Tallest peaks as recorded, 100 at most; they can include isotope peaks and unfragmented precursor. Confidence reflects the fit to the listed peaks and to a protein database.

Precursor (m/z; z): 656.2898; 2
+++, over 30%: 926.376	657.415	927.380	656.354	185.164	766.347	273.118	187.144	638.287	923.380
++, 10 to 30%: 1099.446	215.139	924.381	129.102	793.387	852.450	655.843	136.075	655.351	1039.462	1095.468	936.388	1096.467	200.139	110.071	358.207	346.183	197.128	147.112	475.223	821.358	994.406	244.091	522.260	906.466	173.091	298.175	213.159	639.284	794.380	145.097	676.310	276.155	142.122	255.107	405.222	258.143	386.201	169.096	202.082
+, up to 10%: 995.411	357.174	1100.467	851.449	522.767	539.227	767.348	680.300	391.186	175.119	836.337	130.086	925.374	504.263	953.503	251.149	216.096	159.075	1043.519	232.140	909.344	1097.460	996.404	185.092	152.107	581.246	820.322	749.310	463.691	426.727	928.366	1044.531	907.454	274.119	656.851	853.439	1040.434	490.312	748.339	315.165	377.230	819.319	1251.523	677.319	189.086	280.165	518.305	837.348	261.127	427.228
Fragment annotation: 175.119 (y1 +R), 232.140 (y2 +G), 346.183 (y3 +N), 475.223 (y4 +E), 638.287 (y5 +Y), 766.347 (y6 +Q), 926.376 (y7 +C[Carbamidomethyl]), 463.691 (y7++), 1039.462 (y8 +I), 159.075 (b2 +AS), 273.118 (b3 +N), 386.201 (b4 +I), 748.339 (y6-H2O), 909.344 (y7-NH3), 255.107 (b3-H2O), 820.322 (b7-NH3), 358.207 (a4), 315.165 (internal SNI), 136.075 (Y immonium), 274.119 (b3 13C), 767.348 (y6 13C), 927.380 (y7 13C)
Leading candidate: ASNIC[Carbamidomethyl]QYENGR (very high)
Chemical formula: C52H82N18O20S; Calculated mass: 1310.5673 Da; Precursor error: -1.8 ppm; Cleavages seen: 9 of 10
Looks chimeric with: LTTASC[Carbamidomethyl]GDIDEK, charge 2, m/z 655.30; its peaks: 147.112 (y1), 215.139 (b2), 276.155 (y2), 504.263 (y4), 676.310 (y6), 836.337 (y7), 923.380 (y8), 994.406 (y9)

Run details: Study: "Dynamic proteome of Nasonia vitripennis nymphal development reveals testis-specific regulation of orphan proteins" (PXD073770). Sample origin: Nasonia vitripennis. Digestion: trypsin. Instrument of acquisition: Q Exactive HF.